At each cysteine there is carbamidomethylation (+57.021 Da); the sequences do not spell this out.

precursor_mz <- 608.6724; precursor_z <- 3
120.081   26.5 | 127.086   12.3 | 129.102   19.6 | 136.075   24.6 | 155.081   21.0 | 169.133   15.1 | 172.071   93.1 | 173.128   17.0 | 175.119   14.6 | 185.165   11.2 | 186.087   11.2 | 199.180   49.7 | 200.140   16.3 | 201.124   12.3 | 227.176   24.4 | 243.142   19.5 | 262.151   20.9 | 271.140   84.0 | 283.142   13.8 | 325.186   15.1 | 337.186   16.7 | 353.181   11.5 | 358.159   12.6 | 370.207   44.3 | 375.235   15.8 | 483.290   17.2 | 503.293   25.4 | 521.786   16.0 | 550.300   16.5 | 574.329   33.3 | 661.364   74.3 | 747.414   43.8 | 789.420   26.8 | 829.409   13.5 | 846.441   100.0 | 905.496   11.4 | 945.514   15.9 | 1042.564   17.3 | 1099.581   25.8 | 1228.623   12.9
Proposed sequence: GNVVILEGPVGQSAQISR (confident)
Modified residues: none
Molecular formula: C78H134N24O26
Calculated monoisotopic mass: 1822.9901 Da
Precursor error: +2.9 ppm
Matched intensity: 79%
Bond coverage: 16 of 17
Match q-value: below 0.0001
Interpreted peaks: 175.12 -> y1 | 262.15 -> y2 | 375.24 -> y3 | 503.29 -> y4 | 574.33 -> y5 | 661.36 -> y6 | 789.42 -> y7 | 846.44 -> y8 | 945.51 -> y9 | 1042.56 -> y10 | 521.79 -> y10 2+ | 1099.58 -> y11 | 550.30 -> y11 2+ | 1228.62 -> y12 | 172.07 -> b2 | 271.14 -> b3 | 370.21 -> b4 | 483.29 -> b5 | 829.41 -> y8-NH3 | 353.18 -> b4-NH3 | 243.14 -> a3 | 127.09 -> int GP-CO | 155.08 -> int GP | 173.13 -> int IS-CO | 186.09 -> int GQ | 199.18 -> int IL-CO | 201.12 -> int IS | 227.18 -> int IL

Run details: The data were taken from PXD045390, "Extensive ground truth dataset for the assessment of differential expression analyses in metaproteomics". enzyme=trypsin. Tandem mass spectra were obtained on Orbitrap Exploris 480 by means of HCD fragmentation.